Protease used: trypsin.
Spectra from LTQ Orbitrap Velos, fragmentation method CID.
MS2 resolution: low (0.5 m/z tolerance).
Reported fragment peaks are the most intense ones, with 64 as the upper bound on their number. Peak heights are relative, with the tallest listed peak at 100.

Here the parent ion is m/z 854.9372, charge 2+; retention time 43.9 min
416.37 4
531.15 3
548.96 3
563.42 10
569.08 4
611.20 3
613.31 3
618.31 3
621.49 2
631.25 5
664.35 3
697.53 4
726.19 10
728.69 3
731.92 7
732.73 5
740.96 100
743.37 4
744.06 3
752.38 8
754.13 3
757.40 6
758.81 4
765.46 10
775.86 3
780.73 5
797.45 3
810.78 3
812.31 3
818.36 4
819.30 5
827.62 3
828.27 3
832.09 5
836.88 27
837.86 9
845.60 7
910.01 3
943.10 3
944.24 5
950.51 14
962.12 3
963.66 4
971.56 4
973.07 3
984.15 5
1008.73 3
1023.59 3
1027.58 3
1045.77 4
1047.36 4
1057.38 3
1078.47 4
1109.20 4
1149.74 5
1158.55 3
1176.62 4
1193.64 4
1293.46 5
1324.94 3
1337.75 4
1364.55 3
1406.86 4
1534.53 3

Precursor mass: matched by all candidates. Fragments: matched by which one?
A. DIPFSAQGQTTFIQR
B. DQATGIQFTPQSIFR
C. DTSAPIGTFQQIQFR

A, sequence DIPFSAQGQTTFIQR.

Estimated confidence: 99%
Marked peaks:
  416.37 y3
  563.42 y4
  664.35 y5
  765.46 y6
  950.51 y8
  1078.47 y9
  1149.74 y10
  740.96 y13++
  797.45 y14++
  631.25 b6
  1406.86 b13
  613.31 b6-H2O
  1027.58 b10-H2O